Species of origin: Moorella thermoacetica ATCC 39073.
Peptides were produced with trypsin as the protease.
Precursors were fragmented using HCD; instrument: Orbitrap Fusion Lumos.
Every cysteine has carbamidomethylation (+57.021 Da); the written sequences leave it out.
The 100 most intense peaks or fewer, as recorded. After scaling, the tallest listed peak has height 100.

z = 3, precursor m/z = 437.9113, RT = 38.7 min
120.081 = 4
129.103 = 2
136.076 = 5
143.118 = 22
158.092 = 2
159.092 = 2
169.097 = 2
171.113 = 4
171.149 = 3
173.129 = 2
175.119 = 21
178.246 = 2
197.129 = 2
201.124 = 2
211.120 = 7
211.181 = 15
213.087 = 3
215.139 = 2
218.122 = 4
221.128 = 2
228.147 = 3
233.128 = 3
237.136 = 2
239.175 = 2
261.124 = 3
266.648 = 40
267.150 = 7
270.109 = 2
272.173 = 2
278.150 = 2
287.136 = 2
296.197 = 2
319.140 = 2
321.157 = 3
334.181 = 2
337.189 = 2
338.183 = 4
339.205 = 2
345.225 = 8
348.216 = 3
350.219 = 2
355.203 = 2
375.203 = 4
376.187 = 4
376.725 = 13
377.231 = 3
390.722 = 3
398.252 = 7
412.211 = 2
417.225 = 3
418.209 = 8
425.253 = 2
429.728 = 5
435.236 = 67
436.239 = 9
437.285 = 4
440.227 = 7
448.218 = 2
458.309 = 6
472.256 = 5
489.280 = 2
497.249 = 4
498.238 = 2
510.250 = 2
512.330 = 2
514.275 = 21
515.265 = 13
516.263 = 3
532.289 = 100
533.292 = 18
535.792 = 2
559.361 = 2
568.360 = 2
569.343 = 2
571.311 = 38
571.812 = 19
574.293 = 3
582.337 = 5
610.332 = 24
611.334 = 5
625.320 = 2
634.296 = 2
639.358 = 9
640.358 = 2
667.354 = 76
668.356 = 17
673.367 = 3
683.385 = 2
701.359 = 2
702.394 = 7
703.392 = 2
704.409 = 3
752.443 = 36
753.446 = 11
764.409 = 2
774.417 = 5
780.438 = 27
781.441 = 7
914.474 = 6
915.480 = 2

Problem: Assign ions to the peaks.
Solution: {"175.119": "y1 +R", "338.183": "y2 +Y", "435.236": "y3 +P", "218.122": "y3++", "532.289": "y4 +P", "266.648": "y4++", "702.394": "y6 +GL", "914.474": "y8 +PD", "535.792": "y9++ +R", "571.311": "y10++ +A", "171.113": "b2 +GL", "398.252": "b4 +AR", "610.332": "b6 +PD", "667.354": "b7 +G", "334.181": "b7++", "780.438": "b8 +L", "390.722": "b8++", "158.092": "y1-NH3", "321.157": "y2-NH3", "417.225": "y3-H2O", "418.209": "y3-NH3", "514.275": "y4-H2O", "515.265": "y4-NH3", "143.118": "a2", "582.337": "a6", "639.358": "a7", "752.443": "a8", "213.087": "internal PD", "228.147": "internal AR", "233.128": "internal PY-CO", "261.124": "internal PY", "270.109": "internal PDG", "440.227": "internal ARPD", "136.076": "immonium Y", "267.150": "y4++ 13C", "436.239": "y3 13C", "516.263": "y4-NH3 13C", "533.292": "y4 13C", "571.812": "y10++ 13C", "611.334": "b6 13C", "640.358": "a7 13C", "668.356": "b7 13C", "703.392": "y6 13C", "753.446": "a8 13C", "781.441": "b8 13C", "915.480": "y8 13C"}

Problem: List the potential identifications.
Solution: GLARPDGLPPYR - firm
Likely also present: VHICVPDVQSR/3 at m/z 437.23, with b2 237.136, b3 350.219, y4 489.280, b4 510.250, y6 701.359